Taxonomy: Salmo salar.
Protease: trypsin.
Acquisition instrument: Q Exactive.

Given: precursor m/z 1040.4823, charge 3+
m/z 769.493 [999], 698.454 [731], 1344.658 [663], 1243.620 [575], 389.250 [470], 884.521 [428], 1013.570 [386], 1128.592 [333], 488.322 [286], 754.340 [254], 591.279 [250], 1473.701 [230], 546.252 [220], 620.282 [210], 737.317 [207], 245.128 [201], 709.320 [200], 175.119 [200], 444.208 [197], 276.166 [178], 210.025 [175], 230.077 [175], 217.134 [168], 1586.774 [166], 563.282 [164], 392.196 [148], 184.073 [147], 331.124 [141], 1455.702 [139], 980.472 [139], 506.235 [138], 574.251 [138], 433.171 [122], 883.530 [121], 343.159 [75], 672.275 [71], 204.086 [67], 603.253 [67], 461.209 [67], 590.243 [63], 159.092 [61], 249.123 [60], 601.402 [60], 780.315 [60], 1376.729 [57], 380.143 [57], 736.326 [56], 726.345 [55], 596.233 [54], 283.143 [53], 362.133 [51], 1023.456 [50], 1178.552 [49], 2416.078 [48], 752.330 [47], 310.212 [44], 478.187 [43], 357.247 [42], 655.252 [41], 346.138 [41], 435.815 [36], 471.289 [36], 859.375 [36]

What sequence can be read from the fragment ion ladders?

A neutral mass of 3118.425 Da follows from the precursor at m/z 1040.4823 with charge 3+.

y ladder, starting at 19.018 for water plus a proton, read from the C-terminus:
y1 175.119: +156.101 = R
y2 276.166: +101.047 = T
y3 389.250: +113.084 = L/I
y4 488.322: +99.072 = V
y5 601.402: +113.080 = L/I
y6 698.454: +97.052 = P
y7 769.493: +71.039 = A
y8 884.521: +115.028 = D
y9 1013.570: +129.049 = E
y10 1128.592: +115.022 = D
y11 1243.620: +115.028 = possibly D
y12 1344.658: +101.038 = T
y13 1473.701: +129.043 = E
y14 1586.774: +113.073 = L/I
Delta mass, final y ion to intact peptide (MH+): 1532.66 = a gap that this step does not resolve

b series (read from the N-terminus; start 1.007, a proton):
b2 249.123: +248.116 = a gap that fits F + T (order open)
b4 478.187: +229.064 = a gap that fits D + N (order open)
b5 591.279: +113.092 = L/I
b6 754.340: +163.061 = Y

Between the cleavages of b 754.340 and y 1586.774, by the precursor mass: 779.33 = a gap that this step does not resolve

Partial sequence: <gap 248.116><gap 229.064>LY<gap 779.33>LET<gap 115.028>DEDAPLVLTR. L is written for L/I.

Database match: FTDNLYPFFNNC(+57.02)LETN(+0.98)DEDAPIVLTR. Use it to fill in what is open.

- FT: calculated 248.116, observed 248.116
- DN: calculated 229.070, observed 229.064
- PFFNNC(+57.02): calculated 779.306, observed 779.33
- N(+0.98): calculated 115.027, observed 115.028
Its calculated mass is 3118.423 Da, and the precursor gives 3118.425.

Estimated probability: 99%
Peak identities: 175.119 y1 | 217.134 int. PF-28 | 230.077 int. DN | 245.128 int. PF | 249.123 b2 | 276.166 y2 | 310.212 int. PIV | 331.124 int. TDN | 343.159 int. DNL | 346.138 b3-18 | 389.250 y3 | 392.196 int. PFF | 444.208 int. TDNL | 471.289 y4-17 | 478.187 b4 | 488.322 y4 | 506.235 int. PFFN | 563.282 a5 | 574.251 b5-17 | 591.279 b5 | 601.402 y5 | 620.282 int. PFFNN | 698.454 y6 | 726.345 a6 | 736.326 b6-18 | 737.317 b6-17 | 754.340 b6 | 769.493 y7 | 780.315 int. PFFNNC(+57.02) | 884.521 y8 | 1013.570 y9 | 1128.592 y10 | 1243.620 y11 | 1344.658 y12 | 1455.702 y13-18 | 1473.701 y13 | 1586.774 y14